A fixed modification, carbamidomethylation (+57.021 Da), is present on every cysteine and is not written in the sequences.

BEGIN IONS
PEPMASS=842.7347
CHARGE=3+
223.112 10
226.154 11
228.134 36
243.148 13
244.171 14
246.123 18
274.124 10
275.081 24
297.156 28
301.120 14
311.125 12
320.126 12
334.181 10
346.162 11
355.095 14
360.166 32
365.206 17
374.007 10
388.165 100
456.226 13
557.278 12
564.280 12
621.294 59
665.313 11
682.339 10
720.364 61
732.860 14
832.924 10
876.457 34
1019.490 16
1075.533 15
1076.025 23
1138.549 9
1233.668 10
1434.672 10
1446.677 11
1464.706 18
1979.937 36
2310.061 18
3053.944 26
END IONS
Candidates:
1. GIYGCFAM[Oxidation]TELGHGSNVAQLQTR - 0.60
Labelled peaks: b3 = 334.181

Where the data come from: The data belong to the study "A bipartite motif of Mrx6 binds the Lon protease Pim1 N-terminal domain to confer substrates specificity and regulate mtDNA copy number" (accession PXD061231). The sample material stems from Saccharomyces cerevisiae. Peptides were produced with trypsin as the protease. MS/MS acquired on impact II. Note that fragments of known charge are reported as if singly charged.